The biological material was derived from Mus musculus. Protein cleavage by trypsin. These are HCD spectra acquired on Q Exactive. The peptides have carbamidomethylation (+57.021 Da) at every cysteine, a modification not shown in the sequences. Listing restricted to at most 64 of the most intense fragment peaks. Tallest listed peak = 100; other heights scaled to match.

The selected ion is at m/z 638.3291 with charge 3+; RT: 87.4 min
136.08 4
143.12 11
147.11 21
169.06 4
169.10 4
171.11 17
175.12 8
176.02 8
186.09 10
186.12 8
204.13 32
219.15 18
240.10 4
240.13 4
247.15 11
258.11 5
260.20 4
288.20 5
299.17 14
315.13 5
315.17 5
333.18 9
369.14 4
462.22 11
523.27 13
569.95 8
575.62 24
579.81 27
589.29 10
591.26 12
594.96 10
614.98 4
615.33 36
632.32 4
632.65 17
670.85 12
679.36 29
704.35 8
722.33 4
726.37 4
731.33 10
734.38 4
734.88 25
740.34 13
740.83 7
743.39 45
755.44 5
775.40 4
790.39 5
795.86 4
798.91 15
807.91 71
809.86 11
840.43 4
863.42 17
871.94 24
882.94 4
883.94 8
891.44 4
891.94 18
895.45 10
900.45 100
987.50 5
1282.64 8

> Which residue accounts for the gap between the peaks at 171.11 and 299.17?
The spacing comes out at 128.06. That corresponds to glutamine (Q), residue mass 128.06.

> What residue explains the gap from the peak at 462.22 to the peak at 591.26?
Difference 129.04, in line with glutamate (E) (residue mass 129.04).

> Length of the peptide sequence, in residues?
Length: 17 residues.

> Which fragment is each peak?
y1 +K 147.11
y2 +G 204.13
y3 +E 333.18
y4 +E 462.22
y5 +E 591.26
y6 +L 704.35
y9^2 +NRA 523.27
y10^2 +L 579.81
y11^2 +A 615.33
y12^2 +Q 679.36
y13^2 +Q 743.39
y14^2 +E 807.91
y15^2 +Q 871.94
y16^2 +G 900.45
b2 +LG 171.11
b3 +Q 299.17
b16^2 883.94
y2-H2O 186.12
y3-H2O 315.17
y12-NH3^2 670.85
y13-H2O^2 734.38
y13-NH3^2 734.88
y14-H2O^2 798.91
y15-NH3^2 863.42
y16-H2O^2 891.44
y16-NH3^2 891.94
a2 143.12
p-H2O^3 632.32
p-NH3^3 632.65
int GQ 186.09
int QE-H2O 240.10
int QE 258.11
int GQE 315.13

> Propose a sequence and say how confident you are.
1. LGQEQQALNRALEEEGK [near certain]